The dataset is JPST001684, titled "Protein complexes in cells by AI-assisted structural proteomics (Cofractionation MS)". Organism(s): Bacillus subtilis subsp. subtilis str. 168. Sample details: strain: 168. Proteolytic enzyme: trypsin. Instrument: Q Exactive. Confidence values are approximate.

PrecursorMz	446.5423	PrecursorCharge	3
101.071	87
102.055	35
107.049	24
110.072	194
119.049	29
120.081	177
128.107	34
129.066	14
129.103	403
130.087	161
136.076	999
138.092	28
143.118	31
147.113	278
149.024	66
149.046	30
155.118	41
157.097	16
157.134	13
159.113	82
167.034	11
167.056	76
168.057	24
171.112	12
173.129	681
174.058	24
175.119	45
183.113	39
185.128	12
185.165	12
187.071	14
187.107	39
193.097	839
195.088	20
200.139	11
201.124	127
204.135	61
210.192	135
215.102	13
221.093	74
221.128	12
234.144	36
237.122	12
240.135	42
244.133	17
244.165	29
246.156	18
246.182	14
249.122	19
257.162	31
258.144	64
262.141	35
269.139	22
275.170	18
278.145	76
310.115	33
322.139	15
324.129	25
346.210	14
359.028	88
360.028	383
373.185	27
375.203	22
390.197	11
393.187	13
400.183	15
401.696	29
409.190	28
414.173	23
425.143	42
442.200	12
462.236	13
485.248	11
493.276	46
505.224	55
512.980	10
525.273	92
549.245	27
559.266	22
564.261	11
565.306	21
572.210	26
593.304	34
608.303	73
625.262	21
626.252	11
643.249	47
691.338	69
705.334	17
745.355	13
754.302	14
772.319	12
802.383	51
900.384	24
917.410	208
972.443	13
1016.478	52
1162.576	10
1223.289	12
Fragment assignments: 136.076: Imm-Y, 193.097: a2, 173.129: TV-CO internal, 129.103: y1-H2O, 147.113: y1, 917.410: y8, 110.072: Imm-H, 120.081: Imm-F, 130.087: y1-NH3, 201.124: TV internal, 101.071: Imm-Q, 221.093: b2, 608.303: y5, 258.144: y2-NH3, 1016.478: y9, 802.383: y7, 493.276: y4, 425.143: DGHD internal, 187.107: VD-CO internal, 183.113: TV-H2O internal, 310.115: DGH internal, 257.162: y2-H2O, 401.696: y7²⁺, 138.092: y2²⁺, 373.185: y6²⁺, 900.384: y8-NH3, 414.173: b8-H2O²⁺, 559.266: y10²⁺, 195.088: GH internal, 275.170: y2, 322.139: b3, 346.210: y3, 745.355: y6, 215.102: VD internal
Call: GYTVDGHDFAQK (very strong)
Modified residues: none
Explained intensity: 68%
Bond coverage: 10 of 11
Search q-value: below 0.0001
From protein: UDP-N-acetylmuramoyl-L-alanyl-D-glutamate--2,6-diaminopimelate ligase (murE, Q03523)
Position in protein: 45-56
Species: Bacillus subtilis
Observed mass: 1336.605 Da
Stretches of unproven order: G1-Y2